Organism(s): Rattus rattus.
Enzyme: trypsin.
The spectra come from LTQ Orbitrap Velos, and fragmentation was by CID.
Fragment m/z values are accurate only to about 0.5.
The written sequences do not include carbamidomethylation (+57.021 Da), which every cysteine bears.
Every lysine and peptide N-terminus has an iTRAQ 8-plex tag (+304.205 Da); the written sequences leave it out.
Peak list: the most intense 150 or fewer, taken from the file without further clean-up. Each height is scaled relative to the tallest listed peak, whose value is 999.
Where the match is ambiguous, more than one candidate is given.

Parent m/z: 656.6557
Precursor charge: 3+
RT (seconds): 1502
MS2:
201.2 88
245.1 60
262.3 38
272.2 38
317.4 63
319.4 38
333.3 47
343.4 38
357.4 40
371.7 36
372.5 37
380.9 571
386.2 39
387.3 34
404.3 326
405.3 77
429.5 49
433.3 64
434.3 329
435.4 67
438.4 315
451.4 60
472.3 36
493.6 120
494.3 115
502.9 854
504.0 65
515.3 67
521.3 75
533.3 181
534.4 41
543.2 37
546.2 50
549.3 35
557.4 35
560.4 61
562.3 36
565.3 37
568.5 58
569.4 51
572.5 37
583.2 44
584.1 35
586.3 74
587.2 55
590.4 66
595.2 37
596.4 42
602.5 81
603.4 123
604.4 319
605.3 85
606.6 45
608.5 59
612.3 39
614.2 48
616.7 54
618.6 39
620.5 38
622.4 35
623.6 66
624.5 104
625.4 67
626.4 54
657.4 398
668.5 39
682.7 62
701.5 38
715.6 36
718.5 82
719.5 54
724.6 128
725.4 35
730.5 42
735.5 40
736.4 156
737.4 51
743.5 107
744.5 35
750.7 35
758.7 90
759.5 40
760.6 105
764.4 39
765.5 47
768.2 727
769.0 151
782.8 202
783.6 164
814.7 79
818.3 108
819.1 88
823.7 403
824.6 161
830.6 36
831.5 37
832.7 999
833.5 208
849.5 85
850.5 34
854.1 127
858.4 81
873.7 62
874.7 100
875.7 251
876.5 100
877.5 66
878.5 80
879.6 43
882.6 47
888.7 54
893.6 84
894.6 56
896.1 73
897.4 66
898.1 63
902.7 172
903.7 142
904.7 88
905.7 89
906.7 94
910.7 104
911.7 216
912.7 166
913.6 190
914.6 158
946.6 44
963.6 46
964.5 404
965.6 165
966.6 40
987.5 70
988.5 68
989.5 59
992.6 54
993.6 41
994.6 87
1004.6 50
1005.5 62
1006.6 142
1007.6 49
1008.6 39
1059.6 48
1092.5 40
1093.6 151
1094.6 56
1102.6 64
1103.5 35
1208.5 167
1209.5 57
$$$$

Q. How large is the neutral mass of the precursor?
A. It comes to 1966.945 Da, via (m/z − 1.00728) × 3.

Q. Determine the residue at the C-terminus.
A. Arginine, symbol R.

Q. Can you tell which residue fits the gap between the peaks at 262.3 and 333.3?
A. The residue mass of alanine (A) is 71.0, which matches the gap of 71.0.

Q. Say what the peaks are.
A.
m/z 262.3: y2 +SR
m/z 333.3: y3 +A
m/z 404.3: y4 +A
m/z 533.3: y5 +E
m/z 604.4: y6 +A
m/z 760.6: y7 +R
m/z 380.9: y7^2
m/z 438.4: y8^2 +D
m/z 502.9: y9^2 +E
m/z 724.6: y13^2
m/z 768.2: y14^2 +S
m/z 434.3: b1 +E
m/z 521.3: b2 +S
m/z 736.4: b4 +SQ
m/z 849.5: b5 +L
m/z 964.5: b6 +D
m/z 1093.6: b7 +E
m/z 1208.5: b8 +D
m/z 718.5: b10^2 +RA
m/z 782.8: b11^2 +E
m/z 818.3: b12^2 +A
m/z 854.1: b13^2 +A
m/z 515.3: y5-H2O
m/z 586.3: y6-H2O
m/z 743.5: y7-NH3
m/z 858.4: y8-NH3
m/z 831.5: b5-H2O
m/z 405.3: y4+i
m/z 435.4: b1+i
m/z 534.4: y5+i
m/z 605.3: y6+i
m/z 737.4: b4+i
m/z 744.5: y7-NH3+i
m/z 850.5: b5+i
m/z 965.6: b6+i
m/z 1094.6: b7+i
m/z 1209.5: b8+i

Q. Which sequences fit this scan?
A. ESSQLDEDRAEAASR
Confidence: high, 99%